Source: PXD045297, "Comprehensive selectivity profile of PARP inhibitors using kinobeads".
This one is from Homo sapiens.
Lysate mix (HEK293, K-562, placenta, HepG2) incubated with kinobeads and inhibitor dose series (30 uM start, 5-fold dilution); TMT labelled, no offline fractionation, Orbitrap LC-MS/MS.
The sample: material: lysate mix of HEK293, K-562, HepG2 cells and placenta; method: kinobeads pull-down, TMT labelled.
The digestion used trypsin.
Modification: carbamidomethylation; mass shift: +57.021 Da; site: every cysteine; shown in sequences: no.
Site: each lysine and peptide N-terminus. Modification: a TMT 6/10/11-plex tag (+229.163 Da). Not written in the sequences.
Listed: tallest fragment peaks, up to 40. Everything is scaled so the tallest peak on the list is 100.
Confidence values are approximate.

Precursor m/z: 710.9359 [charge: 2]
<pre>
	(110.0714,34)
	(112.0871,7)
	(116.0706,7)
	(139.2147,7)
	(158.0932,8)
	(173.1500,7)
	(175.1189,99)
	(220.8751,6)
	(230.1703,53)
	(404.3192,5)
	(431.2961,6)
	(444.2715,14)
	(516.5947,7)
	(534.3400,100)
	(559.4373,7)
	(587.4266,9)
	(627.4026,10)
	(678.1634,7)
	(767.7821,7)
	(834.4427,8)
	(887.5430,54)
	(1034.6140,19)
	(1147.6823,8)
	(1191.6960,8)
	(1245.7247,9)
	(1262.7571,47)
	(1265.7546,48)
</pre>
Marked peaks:
ion	m/z
imm. R-NH3	112.0871
y1-NH3	158.0932
y1	175.1189
whole tag	230.1703
b4 2+	444.2715
y4	534.3400
a1	559.4373
b1	587.4266
y7	834.4427
b4	887.5430
b5	1034.6140
b6	1147.6823
Top hit: KQGDFLVR
Probability: 0.95
Mass error: -2.2 ppm
Matched intensity: 64%
Backbone bonds with an ion: 5 of 7